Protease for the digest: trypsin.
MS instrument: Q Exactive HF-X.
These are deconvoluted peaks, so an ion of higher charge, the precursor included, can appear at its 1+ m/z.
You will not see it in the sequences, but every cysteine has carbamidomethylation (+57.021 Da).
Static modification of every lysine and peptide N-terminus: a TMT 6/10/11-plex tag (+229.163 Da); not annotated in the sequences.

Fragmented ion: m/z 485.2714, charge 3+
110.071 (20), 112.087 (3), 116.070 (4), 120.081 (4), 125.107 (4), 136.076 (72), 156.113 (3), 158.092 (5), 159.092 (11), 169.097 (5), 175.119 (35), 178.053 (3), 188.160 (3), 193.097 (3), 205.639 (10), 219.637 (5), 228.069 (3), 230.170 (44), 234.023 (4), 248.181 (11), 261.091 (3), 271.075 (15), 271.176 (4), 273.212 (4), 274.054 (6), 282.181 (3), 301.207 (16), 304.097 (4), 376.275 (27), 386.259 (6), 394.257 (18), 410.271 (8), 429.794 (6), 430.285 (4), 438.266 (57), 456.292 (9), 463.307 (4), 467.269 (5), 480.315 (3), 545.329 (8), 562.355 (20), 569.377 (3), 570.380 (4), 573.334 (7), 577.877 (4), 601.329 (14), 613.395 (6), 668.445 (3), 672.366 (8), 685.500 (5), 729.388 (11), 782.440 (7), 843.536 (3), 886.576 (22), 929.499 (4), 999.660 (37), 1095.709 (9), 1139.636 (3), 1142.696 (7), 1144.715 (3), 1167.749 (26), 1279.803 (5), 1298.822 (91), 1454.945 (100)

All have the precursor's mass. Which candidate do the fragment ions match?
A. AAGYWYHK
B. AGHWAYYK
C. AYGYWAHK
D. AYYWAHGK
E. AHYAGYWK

E
Per candidate, the matched b and y ions number 2 for A, 2 for B, 3 for C, 2 for D and 9 for E.

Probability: 0.99
Peak assignments: 110.071 (immonium H) | 136.076 (immonium Y) | 159.092 (immonium W) | 219.637 (b2(2+)) | 230.170 (intact tag) | 273.212 (a1) | 301.207 (b1) | 376.275 (y1) | 410.271 (a2) | 438.266 (b2) | 545.329 (y2-17) | 562.355 (y2) | 573.334 (a3) | 601.329 (b3) | 672.366 (b4) | 729.388 (b5) | 782.440 (y4)